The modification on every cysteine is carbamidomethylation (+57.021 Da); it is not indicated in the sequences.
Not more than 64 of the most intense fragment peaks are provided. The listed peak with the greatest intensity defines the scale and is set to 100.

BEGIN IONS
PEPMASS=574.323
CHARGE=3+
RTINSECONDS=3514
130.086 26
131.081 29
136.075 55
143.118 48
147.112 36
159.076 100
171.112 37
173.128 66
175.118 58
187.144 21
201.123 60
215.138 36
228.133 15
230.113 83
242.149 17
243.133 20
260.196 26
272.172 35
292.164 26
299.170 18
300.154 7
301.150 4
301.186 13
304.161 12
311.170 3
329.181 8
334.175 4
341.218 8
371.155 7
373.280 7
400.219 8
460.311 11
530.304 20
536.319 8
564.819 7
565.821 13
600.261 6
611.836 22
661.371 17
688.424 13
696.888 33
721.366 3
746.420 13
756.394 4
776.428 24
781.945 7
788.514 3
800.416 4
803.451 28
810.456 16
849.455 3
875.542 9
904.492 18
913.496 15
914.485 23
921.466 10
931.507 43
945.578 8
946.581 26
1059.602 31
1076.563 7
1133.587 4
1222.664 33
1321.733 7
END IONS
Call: unassigned
Observed mass: 1719.947 Da

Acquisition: The sample was digested using trypsin. Acquisition instrument: Q Exactive.